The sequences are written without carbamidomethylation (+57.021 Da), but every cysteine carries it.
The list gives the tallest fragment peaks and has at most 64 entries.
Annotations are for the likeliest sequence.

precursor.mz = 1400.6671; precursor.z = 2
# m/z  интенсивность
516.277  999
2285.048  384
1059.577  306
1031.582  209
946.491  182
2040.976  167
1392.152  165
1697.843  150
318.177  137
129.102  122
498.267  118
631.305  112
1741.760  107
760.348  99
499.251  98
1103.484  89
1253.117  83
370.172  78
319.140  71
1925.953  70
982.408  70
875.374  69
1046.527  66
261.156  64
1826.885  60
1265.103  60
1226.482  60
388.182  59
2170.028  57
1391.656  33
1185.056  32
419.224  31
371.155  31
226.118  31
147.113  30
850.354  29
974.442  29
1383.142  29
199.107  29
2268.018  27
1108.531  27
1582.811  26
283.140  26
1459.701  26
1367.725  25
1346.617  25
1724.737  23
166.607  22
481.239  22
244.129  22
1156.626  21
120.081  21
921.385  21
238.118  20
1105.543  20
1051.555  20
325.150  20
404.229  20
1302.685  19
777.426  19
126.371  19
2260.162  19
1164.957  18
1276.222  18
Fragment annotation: y(5) at 516.277, b(20) at 2285.048, b(9) at 1059.577, a(9) at 1031.582, b(8) at 946.491, b(18) at 2040.976, parent-NH3++ at 1392.152, b(15) at 1697.843, y(3) at 318.177, y(1)-H2O at 129.102, y(5)-H2O at 498.267, y(6) at 631.305, y(16) at 1741.760, y(7) at 760.348, y(5)-NH3 at 499.251, y(10) at 1103.484, int. PTGN at 370.172, b(3) at 319.140, b(17) at 1925.953, y(8) at 875.374, y(2) at 261.156, b(16) at 1826.885, b(19) at 2170.028, parent-H2O++ at 1391.656, y(21)++ at 1185.056, y(4) at 419.224, int. DPTG at 371.155, y(1) at 147.113, y(9) at 974.442, int. PT at 199.107, b(20)-NH3 at 2268.018, b(14) at 1582.811, b(12) at 1367.725, y(16)-NH3 at 1724.737, y(2)-NH3 at 244.129, b(10) at 1156.626, imm(F) at 120.081
Candidate sequences:
1. FGNICVVRLPPNTNDEVDEDPTGNK (0.99)
Modified residues: only the fixed ones
Molecular formula: C118H186N34O43S
Precursor mass error: +2.2 ppm
Cleavages seen: 17 of 24
Precursor neutral mass: 2799.320 Da
Order taken from the database: F1-N3, C5-R8, P11-N12, T13-N14

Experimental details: The biological source of the sample is Homo sapiens. Recorded for this sample: material: T lymphocyte nuclei; extract: TiO2 phosphopeptide enrichment; silac mix: resting vs IL-2 stimulated 5 min. Proteolysis was carried out with trypsin. Fragmented using HCD.